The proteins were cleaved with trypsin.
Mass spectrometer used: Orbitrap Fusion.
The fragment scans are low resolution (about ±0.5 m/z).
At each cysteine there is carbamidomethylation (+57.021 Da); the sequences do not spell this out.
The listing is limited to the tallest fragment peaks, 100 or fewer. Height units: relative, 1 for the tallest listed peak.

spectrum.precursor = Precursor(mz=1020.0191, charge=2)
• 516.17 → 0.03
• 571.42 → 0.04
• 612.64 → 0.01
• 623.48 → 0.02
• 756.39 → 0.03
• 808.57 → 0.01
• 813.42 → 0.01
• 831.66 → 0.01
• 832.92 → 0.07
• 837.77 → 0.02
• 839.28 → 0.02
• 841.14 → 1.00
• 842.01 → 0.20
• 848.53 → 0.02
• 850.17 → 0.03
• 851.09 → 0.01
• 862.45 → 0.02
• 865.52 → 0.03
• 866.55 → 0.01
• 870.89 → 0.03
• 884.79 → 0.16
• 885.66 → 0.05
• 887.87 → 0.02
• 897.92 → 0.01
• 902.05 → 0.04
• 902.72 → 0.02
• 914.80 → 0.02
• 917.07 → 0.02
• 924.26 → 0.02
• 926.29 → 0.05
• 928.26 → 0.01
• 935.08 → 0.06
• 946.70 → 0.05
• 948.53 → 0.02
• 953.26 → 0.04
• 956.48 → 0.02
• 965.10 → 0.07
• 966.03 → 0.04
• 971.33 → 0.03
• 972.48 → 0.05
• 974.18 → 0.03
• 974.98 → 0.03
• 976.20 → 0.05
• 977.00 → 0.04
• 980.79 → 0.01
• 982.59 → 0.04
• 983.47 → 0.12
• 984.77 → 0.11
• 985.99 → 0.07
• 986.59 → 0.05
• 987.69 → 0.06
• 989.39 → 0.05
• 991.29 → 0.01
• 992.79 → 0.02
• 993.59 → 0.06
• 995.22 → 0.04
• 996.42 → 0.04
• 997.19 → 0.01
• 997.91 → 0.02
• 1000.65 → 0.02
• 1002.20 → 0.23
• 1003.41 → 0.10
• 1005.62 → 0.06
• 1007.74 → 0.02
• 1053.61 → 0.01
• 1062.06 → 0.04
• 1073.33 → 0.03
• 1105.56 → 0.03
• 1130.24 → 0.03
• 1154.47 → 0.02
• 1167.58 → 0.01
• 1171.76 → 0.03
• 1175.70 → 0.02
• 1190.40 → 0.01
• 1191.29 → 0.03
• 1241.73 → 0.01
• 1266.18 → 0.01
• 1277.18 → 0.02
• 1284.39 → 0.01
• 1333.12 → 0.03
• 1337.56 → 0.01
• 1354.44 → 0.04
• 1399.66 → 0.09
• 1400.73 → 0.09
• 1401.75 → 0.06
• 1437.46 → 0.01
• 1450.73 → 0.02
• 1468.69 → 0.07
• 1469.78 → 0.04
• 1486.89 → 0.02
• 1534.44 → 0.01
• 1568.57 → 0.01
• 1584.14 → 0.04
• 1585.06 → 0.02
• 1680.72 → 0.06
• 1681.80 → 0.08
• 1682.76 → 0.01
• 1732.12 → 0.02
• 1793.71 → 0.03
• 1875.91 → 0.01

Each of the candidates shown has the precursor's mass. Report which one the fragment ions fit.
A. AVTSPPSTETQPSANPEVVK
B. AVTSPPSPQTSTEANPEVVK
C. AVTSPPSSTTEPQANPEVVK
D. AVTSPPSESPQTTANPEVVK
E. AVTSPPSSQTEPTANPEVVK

AVTSPPSPQTSTEANPEVVK (B). b and y ions matched in the spectrum: 15 for A, 20 for B, 13 for C, 14 for D and 14 for E.

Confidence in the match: very strong
Identified fragments: 571.42 y5, 756.39 y7, 841.14 y16 2+, 865.52 b9, 866.55 b9 isotope, 884.79 y17 2+, 935.08 y18 2+, 948.53 b10-H2O, 984.77 y19 2+, 986.59 y9, 1399.66 y13, 1400.73 y13 isotope, 1680.72 y16, 1793.71 b18